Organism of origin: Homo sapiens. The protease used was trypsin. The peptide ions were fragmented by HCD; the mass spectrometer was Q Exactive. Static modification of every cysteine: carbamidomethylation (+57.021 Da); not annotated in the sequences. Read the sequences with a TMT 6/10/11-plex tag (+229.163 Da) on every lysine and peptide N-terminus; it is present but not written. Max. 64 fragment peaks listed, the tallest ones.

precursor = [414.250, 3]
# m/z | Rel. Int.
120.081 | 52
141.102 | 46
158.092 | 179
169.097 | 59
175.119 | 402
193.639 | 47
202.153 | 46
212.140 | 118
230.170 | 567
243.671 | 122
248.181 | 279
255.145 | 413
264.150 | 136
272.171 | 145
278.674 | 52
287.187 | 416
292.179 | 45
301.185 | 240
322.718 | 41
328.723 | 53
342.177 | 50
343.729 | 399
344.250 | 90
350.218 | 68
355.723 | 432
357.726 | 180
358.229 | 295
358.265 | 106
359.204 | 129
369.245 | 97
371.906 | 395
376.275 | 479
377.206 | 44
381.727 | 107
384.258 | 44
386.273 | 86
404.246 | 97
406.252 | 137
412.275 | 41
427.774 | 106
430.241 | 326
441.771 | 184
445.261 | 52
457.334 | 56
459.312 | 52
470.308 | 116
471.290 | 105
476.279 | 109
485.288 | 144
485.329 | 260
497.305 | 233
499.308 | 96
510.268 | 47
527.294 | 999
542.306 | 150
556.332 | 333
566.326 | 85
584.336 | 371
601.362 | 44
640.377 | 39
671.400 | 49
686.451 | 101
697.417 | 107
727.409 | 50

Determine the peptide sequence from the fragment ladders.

The precursor at m/z 414.250 with charge 3+ has a neutral mass of 1239.728 Da.

y fragments, read from the C-terminus, starting with one water and one proton (19.018):
y1 175.119: +156.101 = R
y2 272.171: +97.052 = P
y3 359.204: +87.033 = S
y4 430.241: +71.037 = A
y5 527.294: +97.053 = P
y6 640.377: +113.083 = L/I
y7 727.409: +87.032 = S
Interval from the last y ion to the full peptide (MH+): 513.33 = possibly Q + R, after taking off the terminal +229.16 (order not shown)

Series: b; read from: N-terminus; start: a proton (1.007):
b1 386.273: +385.266 = R with the terminal +229.16
b3 601.362: +215.089 = possibly N + T, or Q + S (order not shown)

b 386.273 plus y 727.409 differs from the neutral mass plus two protons by 128.06 = Q

RQSLPASPR is the matched peptide, and its calculated mass is 1239.725 Da. The masses do not tell L from I, so that choice is not read from the ladders.

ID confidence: very high, 99%
Matched peaks:
y1+: 175.119
y2+: 272.171
y3+: 359.204
y4+: 430.241
y5+: 527.294
y5++: 264.150
y6+: 640.377
y7+: 727.409
b1+: 386.273
b1++: 193.639
b3+: 601.362
b3++: 301.185
b4++: 357.726
b5++: 406.252
b6++: 441.771
b7++: 485.288
y1-NH3+: 158.092
y2-NH3+: 255.145
y3-NH3+: 342.177
y5-NH3+: 510.268
b2-NH3+: 497.305
b3-NH3+: 584.336
b3-H2O++: 292.179
b4-NH3+: 697.417
b7-H2O++: 476.279
int PA-CO: 141.102
int PA: 169.097
tag ion: 230.170